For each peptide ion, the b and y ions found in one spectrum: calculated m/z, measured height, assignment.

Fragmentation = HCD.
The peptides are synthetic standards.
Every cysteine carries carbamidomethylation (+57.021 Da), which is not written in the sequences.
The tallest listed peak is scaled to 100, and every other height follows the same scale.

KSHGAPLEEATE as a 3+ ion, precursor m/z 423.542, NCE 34
148.06;100 = y1
177.10;2 = b3++
205.61;4 = b4++
216.13;2 = b2
241.13;7 = b5++
249.11;35 = y2
289.66;16 = b6++
346.20;20 = b7++
353.19;4 = b3
410.21;4 = b4
410.72;38 = b8++
475.24;40 = b9++
481.25;23 = b5
510.76;7 = b10++
561.28;1 = b11++
578.30;3 = b6
691.39;13 = b7
820.43;17 = b8
949.47;8 = b9
1020.51;3 = b10

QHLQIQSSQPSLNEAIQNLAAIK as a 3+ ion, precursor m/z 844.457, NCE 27
147.11;26 = y1
260.20;14 = y2
266.12;3 = b2
331.23;19 = y3
374.71;10 = b6++
379.21;7 = b3
402.27;17 = y4
418.22;10 = b7++
435.77;2 = y8++
461.74;5 = b8++
507.27;14 = b4
515.36;4 = y5
525.77;6 = b9++
574.30;3 = b10++
617.81;6 = b11++
620.35;25 = b5
629.40;23 = y6
649.38;4 = y12++
674.35;3 = b12++
731.38;17 = b13++
741.42;100 = y14++
748.41;24 = b6
757.46;46 = y7
795.90;16 = b14++
805.45;5 = y15++
831.42;14 = b15++
835.44;16 = b7
870.54;43 = y8
887.96;2 = b16++
922.47;15 = b8
941.58;52 = y9
951.99;3 = b17++
1009.01;2 = b18++
1050.53;64 = b9
1065.55;4 = b19++
1070.62;27 = y10
1101.07;4 = b20++
1136.59;6 = b21++
1184.66;49 = y11
1234.62;4 = b11
1297.75;8 = y12
1347.70;5 = b12
1384.78;6 = y13
1481.83;31 = y14

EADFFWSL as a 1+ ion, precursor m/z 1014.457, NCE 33
201.09;7 = b2
219.13;9 = y2
316.11;100 = b3
405.21;18 = y3
463.18;67 = b4
552.28;3 = y4
610.25;37 = b5
796.33;22 = b6
883.36;13 = b7

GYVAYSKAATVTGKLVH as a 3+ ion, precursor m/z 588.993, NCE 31
156.08;100 = y1
221.09;54 = b2
255.15;13 = y2
277.18;2 = y5++
320.16;32 = b3
327.70;10 = y6++
368.23;6 = y3
377.23;3 = y7++
391.20;10 = b4
427.76;3 = y8++
496.32;3 = y4
498.80;2 = y10++
553.35;14 = y5
554.26;4 = b5
562.84;10 = y11++
606.36;19 = y12++
635.33;1 = b13++
654.39;27 = y6
687.89;26 = y13++
723.41;56 = y14++
753.46;8 = y7
755.92;1 = b15++
772.94;25 = y15++
805.45;4 = b16++
840.43;3 = b8
854.51;9 = y8
911.46;4 = b9
925.55;12 = y9
996.58;9 = y10
1012.51;4 = b10
1124.68;1 = y11
1211.71;1 = y12

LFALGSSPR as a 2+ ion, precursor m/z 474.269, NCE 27
261.16;43 = b2
272.17;2 = y2
308.67;2 = y6++
332.20;35 = b3
359.20;3 = y3
417.73;2 = y8++
445.28;2 = b4
446.24;8 = y4
503.26;63 = y5
616.34;39 = y6
687.38;100 = y7
834.45;13 = y8